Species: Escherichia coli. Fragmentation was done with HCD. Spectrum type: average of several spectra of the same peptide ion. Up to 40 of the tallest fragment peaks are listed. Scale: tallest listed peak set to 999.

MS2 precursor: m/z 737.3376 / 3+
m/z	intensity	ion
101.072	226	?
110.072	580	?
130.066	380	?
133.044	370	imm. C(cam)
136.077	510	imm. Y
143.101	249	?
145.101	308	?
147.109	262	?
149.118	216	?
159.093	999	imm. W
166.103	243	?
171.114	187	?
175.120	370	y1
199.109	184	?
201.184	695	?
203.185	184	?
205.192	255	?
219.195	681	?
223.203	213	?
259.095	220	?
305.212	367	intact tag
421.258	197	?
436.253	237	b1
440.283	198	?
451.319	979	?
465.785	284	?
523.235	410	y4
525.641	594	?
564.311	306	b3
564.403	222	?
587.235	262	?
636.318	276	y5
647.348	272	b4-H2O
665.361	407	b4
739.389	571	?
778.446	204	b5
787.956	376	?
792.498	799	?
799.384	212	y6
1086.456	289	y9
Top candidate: (+304.21)-MGATIC(+57.02)WGDDYISC(+57.02)TR
Chance of being right: 99%
Modified residues: an iTRAQ 8-plex tag on the N-terminus, carbamidomethylation on C6 and carbamidomethylation on C14 | Formula: C86[13C]7H144N25[15N]O30S3 | Calculated mass: 2208.9909 Da | Explained intensity: 35% | Protein match: 3-phosphoshikimate 1-carboxyvinyltransferase (aroA, P0A6D3) | Taxon: Escherichia coli | Residues whose order the peaks leave open: G2-A3, C6-W7, G8-D10, S13-T15